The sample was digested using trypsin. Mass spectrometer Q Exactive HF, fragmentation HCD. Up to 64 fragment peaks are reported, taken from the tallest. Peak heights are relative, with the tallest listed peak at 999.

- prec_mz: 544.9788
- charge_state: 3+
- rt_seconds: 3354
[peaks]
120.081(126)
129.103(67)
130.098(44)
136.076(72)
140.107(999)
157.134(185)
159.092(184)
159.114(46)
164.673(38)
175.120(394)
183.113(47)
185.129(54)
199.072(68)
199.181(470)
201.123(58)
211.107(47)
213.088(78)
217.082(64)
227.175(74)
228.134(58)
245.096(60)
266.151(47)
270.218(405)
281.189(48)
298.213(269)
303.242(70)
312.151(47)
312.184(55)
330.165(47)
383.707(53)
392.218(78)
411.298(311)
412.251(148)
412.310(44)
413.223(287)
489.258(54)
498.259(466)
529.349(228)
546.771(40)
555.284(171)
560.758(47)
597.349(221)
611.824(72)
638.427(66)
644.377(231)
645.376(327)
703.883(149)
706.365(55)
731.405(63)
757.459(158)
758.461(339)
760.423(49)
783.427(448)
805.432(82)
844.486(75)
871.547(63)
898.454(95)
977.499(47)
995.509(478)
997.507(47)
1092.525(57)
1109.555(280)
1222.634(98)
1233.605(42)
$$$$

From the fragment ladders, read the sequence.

The precursor sits at m/z 544.9788 with charge 3+, so the neutral mass is 1631.915 Da.

The y ions, taken from the C-terminus, build up from water plus a proton (19.018):
y1 175.120: +156.102 = R
y2 312.184: +137.064 = H
y3 413.223: +101.039 = T
y? 597.349: +184.126 = a gap that may be A + L/I (this step gives no order)
y? 783.427: +186.078 = W
y? 898.454: +115.027 = D
y? 995.509: +97.055 = P
y? 1109.555: +114.046 = N
y? 1222.634: +113.079 = L/I
Remaining mass between the last y ion and MH+: 410.29 = an unread stretch

Take a proton (1.007) as the start and read the b series from the N-terminus:
b2 227.175: +226.168 = perhaps L/I + L/I
b? 411.298: +184.123 = a gap that may be A + L/I (this step gives no order)
b? 638.427: +227.129 = a gap that may be A + R, or L/I + N, or Q + V (this step gives no order)

Combined: [226.168][184.123]LNPDW[184.126]THR. These steps give only the mass of each gap. L stands for leucine or isoleucine, which have the same mass.

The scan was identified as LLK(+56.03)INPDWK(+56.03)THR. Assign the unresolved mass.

The gap of 226.168 is LL, calculated 226.168.
The gap of 184.123 is K(+56.03), calculated 184.121.
The gap of 184.126 is K(+56.03), calculated 184.121.
The peptide's calculated mass is 1631.915 Da.

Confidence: very likely
Labelled peaks:
995.509 → y7
199.181 → a2
498.259 → y7²⁺
783.427 → y5
270.218 → internal-LK(+56.03)-CO
175.120 → y1
411.298 → b3
413.223 → y3
1109.555 → y8
298.213 → internal-LK(+56.03)
597.349 → y4
159.092 → W immonium
555.284 → y8²⁺
703.883 → y10²⁺
1222.634 → y9
898.454 → y6
392.218 → y5²⁺
213.088 → internal-PD
227.175 → b2
611.824 → y9²⁺
638.427 → b5
228.134 → internal-IN
1092.525 → y8-NH3
312.184 → y2
489.258 → y7-H2O²⁺
383.707 → y5-NH3²⁺
760.423 → y11²⁺
977.499 → y7-H2O
546.771 → y8-NH3²⁺